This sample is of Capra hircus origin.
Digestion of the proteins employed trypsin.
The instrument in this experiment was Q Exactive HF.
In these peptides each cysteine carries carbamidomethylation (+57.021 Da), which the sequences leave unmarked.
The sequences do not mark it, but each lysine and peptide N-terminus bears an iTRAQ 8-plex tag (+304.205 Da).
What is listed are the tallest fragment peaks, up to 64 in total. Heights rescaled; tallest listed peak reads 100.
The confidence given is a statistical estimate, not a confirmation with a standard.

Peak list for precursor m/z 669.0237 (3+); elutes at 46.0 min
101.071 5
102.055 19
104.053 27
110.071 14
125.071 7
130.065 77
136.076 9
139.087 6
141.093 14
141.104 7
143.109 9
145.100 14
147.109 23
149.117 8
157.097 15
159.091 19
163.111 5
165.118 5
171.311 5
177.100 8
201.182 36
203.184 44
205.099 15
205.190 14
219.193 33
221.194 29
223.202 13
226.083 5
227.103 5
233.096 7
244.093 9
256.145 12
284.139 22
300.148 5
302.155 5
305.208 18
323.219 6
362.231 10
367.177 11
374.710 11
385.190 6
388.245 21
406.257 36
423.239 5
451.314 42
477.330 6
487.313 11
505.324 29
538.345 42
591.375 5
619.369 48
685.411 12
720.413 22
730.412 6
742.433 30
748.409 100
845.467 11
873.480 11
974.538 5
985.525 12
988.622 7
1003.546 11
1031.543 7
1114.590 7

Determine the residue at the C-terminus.
Lysine, written K.

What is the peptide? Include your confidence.
TVNEPWTMGFSK
Confidence: high

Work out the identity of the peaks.
b4: 748.409
b3: 619.369
y1: 451.314
y2: 538.345
b1: 406.257
y4: 742.433
b2: 505.324
imm. M: 104.053
PW internal: 284.139
a4: 720.413
imm. E: 102.055
imm. W: 159.091
cleaved tag: 305.208
TM-CO internal: 205.099
y3: 685.411
a6: 1003.546
b5: 845.467
y5: 873.480
b2-H2O: 487.313
NE internal: 244.093
TM internal: 233.096
b7-H2O: 1114.590
b6: 1031.543
a2: 477.330
EP internal: 227.103
a3: 591.375

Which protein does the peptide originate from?
Cap-specific mRNA (nucleoside-2'-O-)-methyltransferase 1 (CMTR1, A0A452FYA3), residues 758 to 769 (other genes whose proteins hold it: 3).